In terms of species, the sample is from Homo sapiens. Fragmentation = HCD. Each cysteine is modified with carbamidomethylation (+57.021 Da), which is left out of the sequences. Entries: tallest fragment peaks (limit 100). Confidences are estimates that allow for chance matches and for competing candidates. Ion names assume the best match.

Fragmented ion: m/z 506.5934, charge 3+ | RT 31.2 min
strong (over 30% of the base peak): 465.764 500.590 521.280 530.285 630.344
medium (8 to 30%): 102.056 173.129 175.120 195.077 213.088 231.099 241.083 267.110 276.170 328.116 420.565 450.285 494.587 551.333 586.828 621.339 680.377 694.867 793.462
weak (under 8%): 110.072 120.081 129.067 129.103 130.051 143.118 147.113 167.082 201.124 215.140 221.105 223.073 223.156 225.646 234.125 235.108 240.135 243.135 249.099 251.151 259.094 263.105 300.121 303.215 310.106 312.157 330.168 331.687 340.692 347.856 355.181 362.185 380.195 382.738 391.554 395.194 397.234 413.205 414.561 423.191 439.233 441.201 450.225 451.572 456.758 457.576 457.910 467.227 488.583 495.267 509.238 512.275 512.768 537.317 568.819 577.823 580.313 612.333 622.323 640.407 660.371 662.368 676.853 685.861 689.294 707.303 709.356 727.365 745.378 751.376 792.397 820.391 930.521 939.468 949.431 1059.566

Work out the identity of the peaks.
y1: 175.120
y2: 303.215
y3: 450.285
y3^2+: 225.646
y4: 551.333
y4^2+: 276.170
y5: 680.377
y5^2+: 340.692
y6: 793.462
y6^2+: 397.234
y7: 930.521
y7^2+: 465.764
y8: 1059.566
y8^2+: 530.285
y9^2+: 586.828
y9^3+: 391.554
y10^2+: 630.344
y10^3+: 420.565
y11^2+: 694.867
b2: 259.094
y5-H2O: 662.368
y5-H2O^2+: 331.687
y7-H2O^2+: 456.758
y8-H2O^2+: 521.280
y9-H2O^2+: 577.823
y10-H2O^2+: 621.339
y11-H2O^2+: 685.861
b2-H2O: 241.083
b3-H2O: 328.116
b4-H2O: 441.201
b6-H2O: 707.303
b7-H2O: 820.391
b8-H2O: 949.431
a1: 102.056
a2: 231.099
parent-H2O^3+: 500.590
internal-SL-CO: 173.129
internal-SL: 201.124
internal-LE-CO: 215.140
internal-HL-CO: 223.156
internal-LE: 243.135
internal-EH-H2O: 249.099
internal-HL: 251.151
internal-EH: 267.110
internal-ESL-H2O: 312.157
internal-ESL: 330.168
internal-LEH-H2O: 362.185
internal-LEH: 380.195
internal-SLEH: 467.227
internal-EHLE: 509.238
immonium H: 110.072
immonium F: 120.081

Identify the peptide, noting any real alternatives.
EESLEHLETFKR
Match confidence: firm